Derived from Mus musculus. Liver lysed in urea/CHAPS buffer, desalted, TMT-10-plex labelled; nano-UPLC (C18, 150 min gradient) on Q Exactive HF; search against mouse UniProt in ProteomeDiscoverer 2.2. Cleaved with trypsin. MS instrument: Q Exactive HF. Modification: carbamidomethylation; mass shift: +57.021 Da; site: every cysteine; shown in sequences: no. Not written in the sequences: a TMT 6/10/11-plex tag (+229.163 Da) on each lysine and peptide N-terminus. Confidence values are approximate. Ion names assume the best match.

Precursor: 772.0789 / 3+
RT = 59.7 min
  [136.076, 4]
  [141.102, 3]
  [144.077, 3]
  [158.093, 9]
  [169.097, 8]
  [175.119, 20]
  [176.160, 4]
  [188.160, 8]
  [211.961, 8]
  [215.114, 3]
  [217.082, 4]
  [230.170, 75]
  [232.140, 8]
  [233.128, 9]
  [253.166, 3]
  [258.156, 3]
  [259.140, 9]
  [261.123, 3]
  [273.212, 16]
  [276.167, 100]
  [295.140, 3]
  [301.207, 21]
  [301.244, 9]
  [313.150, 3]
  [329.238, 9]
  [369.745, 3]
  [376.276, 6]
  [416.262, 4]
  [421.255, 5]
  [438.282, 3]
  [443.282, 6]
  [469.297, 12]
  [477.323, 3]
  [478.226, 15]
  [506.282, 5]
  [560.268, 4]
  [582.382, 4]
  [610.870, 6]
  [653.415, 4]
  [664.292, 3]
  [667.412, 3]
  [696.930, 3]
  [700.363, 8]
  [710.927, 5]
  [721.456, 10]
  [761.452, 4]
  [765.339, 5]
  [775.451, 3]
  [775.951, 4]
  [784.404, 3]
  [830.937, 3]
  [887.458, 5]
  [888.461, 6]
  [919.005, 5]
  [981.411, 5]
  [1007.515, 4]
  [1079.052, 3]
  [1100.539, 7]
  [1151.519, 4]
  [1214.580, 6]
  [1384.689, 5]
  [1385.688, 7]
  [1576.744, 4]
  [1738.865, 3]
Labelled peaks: y1 +R at 175.119, y2 +T at 276.167, y4 +SD at 478.226, y6 +AD at 664.292, y7 +T at 765.339, y9 +SE at 981.411, y11 +GL at 1151.519, y16 at 1576.744, y20++ at 1007.515, b1 +A at 301.207, b3 +PA at 469.297, b4 +I at 582.382, b5++ +R at 369.745, b11++ at 610.870, b12++ +L at 667.412, b13++ +S at 710.927, b14++ +E at 775.451, b17++ +TAD at 919.005, y1-NH3 at 158.093, y2-H2O at 258.156, y2-NH3 at 259.140, b5-NH3 at 721.456, a1 at 273.212, int PA-CO at 141.102, int PA at 169.097, int SE at 217.082, int PGGT at 313.150, int PAIR at 438.282, cleaved tag at 230.170, b14++ isotope at 775.951
First choice: APAIRPGGTLGLSETADSDTR (99%)
Chemical formula: C94[13C]4H165N28[15N]O35 | Calculated monoisotopic mass: 2313.2127 Da